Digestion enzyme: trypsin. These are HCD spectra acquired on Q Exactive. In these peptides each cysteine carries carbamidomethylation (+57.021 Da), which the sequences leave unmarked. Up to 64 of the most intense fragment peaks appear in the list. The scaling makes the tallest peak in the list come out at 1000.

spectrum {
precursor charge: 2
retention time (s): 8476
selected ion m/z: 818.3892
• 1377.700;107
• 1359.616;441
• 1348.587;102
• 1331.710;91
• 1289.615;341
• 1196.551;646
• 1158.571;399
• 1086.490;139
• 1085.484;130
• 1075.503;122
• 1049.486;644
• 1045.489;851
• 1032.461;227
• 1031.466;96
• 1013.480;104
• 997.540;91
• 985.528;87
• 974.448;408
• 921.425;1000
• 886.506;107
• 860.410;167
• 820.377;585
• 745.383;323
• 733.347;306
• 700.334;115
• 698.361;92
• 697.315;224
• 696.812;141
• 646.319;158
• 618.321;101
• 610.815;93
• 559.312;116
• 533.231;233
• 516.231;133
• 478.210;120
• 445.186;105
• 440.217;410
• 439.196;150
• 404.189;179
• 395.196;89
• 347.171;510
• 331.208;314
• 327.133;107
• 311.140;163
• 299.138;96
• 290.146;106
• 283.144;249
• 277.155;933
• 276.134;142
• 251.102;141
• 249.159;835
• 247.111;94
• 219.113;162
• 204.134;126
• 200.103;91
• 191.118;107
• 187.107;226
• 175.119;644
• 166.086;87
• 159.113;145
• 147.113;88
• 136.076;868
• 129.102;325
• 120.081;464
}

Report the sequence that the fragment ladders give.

A precursor at m/z 818.3892 with charge 2+ means a neutral mass of 1634.764 Da.

The y-ion series, read from the C-terminus, with a start of 19.018 (water plus a proton):
y1 175.119: +156.101 = R
y2 290.146: +115.027 = D
y3 404.189: +114.043 = N
y4 533.231: +129.042 = E
y5 646.319: +113.088 = L/I
y6 733.347: +87.028 = S
y7 820.377: +87.030 = S
y8 921.425: +101.048 = T
y9 1049.486: +128.061 = Q
y10 1196.551: +147.065 = F
y11 1359.616: +163.065 = Y
Difference between MH+ and the last y ion: 276.16 = a gap that fits L/I + Y (order open)

In the b series, reading runs from the N-terminus and begins at a proton (1.007):
b2 277.155: +276.148 = a gap that fits L/I + Y (order open)
b3 440.217: +163.062 = Y

Combined: <gap 276.148>YFQTSSLENDR. These steps give only the mass of each gap. L is written for L/I.

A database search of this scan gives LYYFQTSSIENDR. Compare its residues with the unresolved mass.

276.148 = LY (calculated 276.147)
Its calculated mass is 1634.758 Da, and the precursor gives 1634.764.

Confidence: 99%
Identified fragments: 120.08 (Imm-F), 136.08 (Imm-Y), 175.12 (y1), 249.16 (a2), 276.13 (internal-FQ), 277.16 (b2), 283.14 (internal-YF-CO), 290.15 (y2), 299.14 (internal-YY-CO), 311.14 (internal-YF), 327.13 (internal-YY), 404.19 (y3), 439.20 (internal-YFQ), 440.22 (b3), 533.23 (y4), 646.32 (y5), 733.35 (y6), 820.38 (y7), 921.43 (y8), 1031.47 (y9-H2O), 1032.46 (y9-NH3), 1049.49 (y9), 1196.55 (y10), 1359.62 (y11)